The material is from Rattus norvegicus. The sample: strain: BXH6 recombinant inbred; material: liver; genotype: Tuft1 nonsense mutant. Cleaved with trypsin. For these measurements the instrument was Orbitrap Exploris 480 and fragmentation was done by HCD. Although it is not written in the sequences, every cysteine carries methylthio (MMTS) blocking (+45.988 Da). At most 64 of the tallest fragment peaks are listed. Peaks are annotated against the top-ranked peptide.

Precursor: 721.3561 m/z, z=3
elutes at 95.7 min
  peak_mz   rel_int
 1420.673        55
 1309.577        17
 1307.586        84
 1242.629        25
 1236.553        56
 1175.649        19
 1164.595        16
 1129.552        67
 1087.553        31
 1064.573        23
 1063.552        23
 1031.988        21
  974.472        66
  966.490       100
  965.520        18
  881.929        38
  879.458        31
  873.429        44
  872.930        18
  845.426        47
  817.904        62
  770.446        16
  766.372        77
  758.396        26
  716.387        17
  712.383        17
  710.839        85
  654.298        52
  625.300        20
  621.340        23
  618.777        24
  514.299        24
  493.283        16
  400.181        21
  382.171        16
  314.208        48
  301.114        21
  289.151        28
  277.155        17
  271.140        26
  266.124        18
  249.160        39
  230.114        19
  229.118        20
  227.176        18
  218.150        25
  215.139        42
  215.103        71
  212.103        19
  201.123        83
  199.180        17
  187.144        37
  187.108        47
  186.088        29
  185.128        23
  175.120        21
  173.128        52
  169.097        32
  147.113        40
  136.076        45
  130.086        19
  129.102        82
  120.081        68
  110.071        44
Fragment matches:
  110.07 immonium H
  120.08 immonium F
  129.10 y1-H2O
  130.09 y1-NH3
  147.11 y1
  185.13 internal IA
  186.09 internal GQ
  187.11 a2
  187.14 internal TI-CO
  199.18 internal II-CO
  201.12 y2-NH3
  212.10 internal QT-H2O
  215.10 b2
  215.14 internal TI
  218.15 y2
  227.18 internal II
  230.11 internal QT
  266.12 internal HQ
  301.11 internal DGQ
  382.17 b4-H2O
  400.18 b4
  493.28 y4
  618.78 y10^2+
  621.34 y5
  654.30 y11^2+
  710.84 y12^2+
  758.40 y6
  817.90 y14^2+
  845.43 y7
  872.93 y15-H2O^2+
  873.43 y15-NH3^2+
  881.93 y15^2+
  974.47 y8
  1031.99 y18^2+
  1087.55 y9
  1236.55 y10
  1307.59 y11
  1420.67 y12
Leading candidate: VDGQQTIIACIESHQFQAK
How sure: confident
Alternative assignments: none close
Modified residues: only the fixed ones; Elemental formula: C92H148N26O30S2; Calculated mass: 2161.0296 Da; Mass error: +7.8 ppm; Bond coverage: 15 of 18; Organism: Rattus norvegicus; Neutral mass: 2161.046 Da; Residues whose order the peaks leave open: G3-Q4, T6-I7, F16-Q17